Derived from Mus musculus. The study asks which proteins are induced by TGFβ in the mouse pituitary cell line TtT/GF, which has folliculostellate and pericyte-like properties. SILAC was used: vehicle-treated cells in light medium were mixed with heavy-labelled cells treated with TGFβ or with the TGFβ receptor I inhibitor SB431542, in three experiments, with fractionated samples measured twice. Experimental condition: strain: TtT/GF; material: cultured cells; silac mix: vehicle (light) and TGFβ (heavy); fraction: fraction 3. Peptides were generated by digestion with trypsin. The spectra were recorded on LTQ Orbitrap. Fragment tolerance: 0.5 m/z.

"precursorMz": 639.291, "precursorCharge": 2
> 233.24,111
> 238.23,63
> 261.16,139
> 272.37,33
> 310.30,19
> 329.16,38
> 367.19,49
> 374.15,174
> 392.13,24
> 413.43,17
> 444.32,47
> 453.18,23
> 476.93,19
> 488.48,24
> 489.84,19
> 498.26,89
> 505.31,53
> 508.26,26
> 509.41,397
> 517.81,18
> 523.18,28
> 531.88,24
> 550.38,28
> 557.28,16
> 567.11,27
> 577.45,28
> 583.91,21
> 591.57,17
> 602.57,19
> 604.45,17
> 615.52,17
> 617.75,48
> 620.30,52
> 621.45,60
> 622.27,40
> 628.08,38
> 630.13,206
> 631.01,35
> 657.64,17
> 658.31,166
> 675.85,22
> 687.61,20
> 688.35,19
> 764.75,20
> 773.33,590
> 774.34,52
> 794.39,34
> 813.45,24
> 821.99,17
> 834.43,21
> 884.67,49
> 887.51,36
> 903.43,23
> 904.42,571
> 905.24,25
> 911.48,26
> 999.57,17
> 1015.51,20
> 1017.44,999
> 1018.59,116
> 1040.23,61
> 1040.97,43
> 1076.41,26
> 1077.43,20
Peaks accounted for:
ion	m/z
y2 +GR(+6.02)	238.23
y3 +E	367.19
y4 +M	498.26
y5 +C(+57.02)	658.31
y6 +D	773.33
y7 +M	904.42
y8 +L	1017.44
y8^2	509.41
b2 +FI	261.16
b3 +L	374.15
b4 +M	505.31
b5 +D	620.30
b7 +C(+57.02)M	911.48
a2	233.24
p-H2O^2	630.13
y6 M+1	774.34
y7 M+1	905.24
y8 M+1	1018.59
Putative peptide: FILMDC(+57.02)MEGR(+6.02)
Confidence: confident, 99%
Molecular formula: C47[13C]6H86N14O16S3
Theoretical neutral mass: 1276.5710 Da
Share of listed intensity explained: 76%
Bonds covered: 7 of 9
Source protein: Ragulator complex protein LAMTOR2 (Lamtor2, Q9JHS3)
Taxon: Mus musculus
Observed mass: 1276.567 Da
Order not shown by the fragments: F1-I2, G9-R10